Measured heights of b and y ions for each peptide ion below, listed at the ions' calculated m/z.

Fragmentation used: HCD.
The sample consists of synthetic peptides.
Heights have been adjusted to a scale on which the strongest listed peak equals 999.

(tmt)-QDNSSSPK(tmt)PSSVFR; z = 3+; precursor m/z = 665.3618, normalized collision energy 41
120.081	310	imm. F
175.119	999	y1
322.187	140	y2
358.229	420	b1
421.256	80	y3
473.256	889	b2
508.288	120	y4
525.319	30	y7++
573.845	360	y8++
587.299	370	b3
595.320	90	y5
617.361	140	y9++
651.856	480	b8++
660.877	90	y10++
674.331	320	b4
692.373	889	y6
704.393	100	y11++
743.899	120	b10++
761.363	360	b5
787.415	170	b11++
818.928	130	y13++
836.949	50	b12++
848.395	340	b6
945.448	70	b7
1049.630	50	y7
1146.683	220	y8
1233.715	70	y9
1302.705	20	b8
1320.747	60	y10
1407.779	40	y11
1521.822	30	y12
1636.849	30	y13

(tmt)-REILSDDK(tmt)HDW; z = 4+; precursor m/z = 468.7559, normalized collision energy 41
193.639	70	b1++
205.097	100	y1
258.161	130	b2++
314.703	70	b3++
320.124	40	y2
371.245	40	b4++
386.271	30	b1
414.761	70	b5++
457.183	20	y3
472.274	350	b6++
472.613	180	b8+++
515.314	30	b2
529.788	999	b7++
628.398	50	b3
708.417	40	b8++
741.482	20	b4
943.541	70	b6
1058.568	200	b7

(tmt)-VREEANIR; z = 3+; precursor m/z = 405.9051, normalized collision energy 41
175.119	999	y1
243.174	170	b2++
288.203	160	y2
329.239	310	b1
372.216	350	b4++
402.246	240	y3
407.735	120	b5++
444.238	50	y7++
464.756	390	b6++
473.283	440	y4
602.326	160	y5
731.368	140	y6
814.462	60	b5
928.505	100	b6

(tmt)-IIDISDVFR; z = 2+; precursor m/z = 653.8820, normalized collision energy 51
175.119	999	y1
322.187	170	y2
343.254	549	b1
421.256	509	y3
456.338	180	b2
536.283	40	y4
571.365	879	b3
623.315	30	y5
684.449	70	b4
736.399	110	y6
771.481	30	b5
851.426	10	y7
886.508	90	b6

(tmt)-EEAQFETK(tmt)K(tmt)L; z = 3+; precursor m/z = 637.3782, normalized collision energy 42
359.213	889	b1
423.812	110	y3++
474.336	500	y4++
488.255	999	b2
489.360	559	y2
538.858	150	y5++
559.292	729	b3
612.392	250	y6++
676.421	120	y7++
687.351	939	b4
711.387	190	b8++
711.940	270	y8++
776.461	250	y9++
834.419	280	b5
846.618	100	y3
947.665	240	y4
963.462	370	b6
1064.510	130	b7
1076.708	120	y5
1223.776	120	y6

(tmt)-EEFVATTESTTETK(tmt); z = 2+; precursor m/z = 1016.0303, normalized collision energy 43
359.213	539	b1
376.276	310	y1
477.323	290	y2
488.255	999	b2
606.366	90	y3
635.324	699	b3
707.414	110	y4
734.392	340	b4
805.429	190	b5
808.461	40	y5
895.493	60	y6
906.477	50	b6
1024.536	20	y7
1125.584	20	y8
1136.567	20	b8
1223.599	10	b9
1226.631	30	y9
1297.668	30	y10

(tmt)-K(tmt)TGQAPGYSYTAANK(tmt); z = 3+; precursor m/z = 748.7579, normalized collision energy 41
294.218	40	b1++
344.742	50	b2++
373.252	210	b3++
376.276	440	y1
437.282	999	b4++
472.800	649	b5++
490.319	509	y2
521.326	110	b6++
549.837	569	b7++
561.356	639	y3
587.428	230	b1
631.369	260	b8++
632.393	609	y4
674.885	200	b9++
688.476	100	b2
733.441	440	y5
745.497	130	b3
756.417	30	b10++
806.940	20	b11++
873.556	549	b4
896.504	150	y6
944.593	310	b5
983.536	150	y7
1098.667	60	b7
1146.599	30	y8
1203.621	40	y9
1261.730	20	b8
1300.673	70	y10
1348.763	20	b9

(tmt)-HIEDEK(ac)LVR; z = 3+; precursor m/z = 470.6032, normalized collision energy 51
175.119	460	y1
184.118	100	b1++
274.187	160	y2
362.695	10	b4++
367.229	999	b1
387.271	170	y3
480.313	80	b2
557.377	80	y4
609.356	30	b3
686.420	40	y5
724.383	40	b4
801.446	10	y6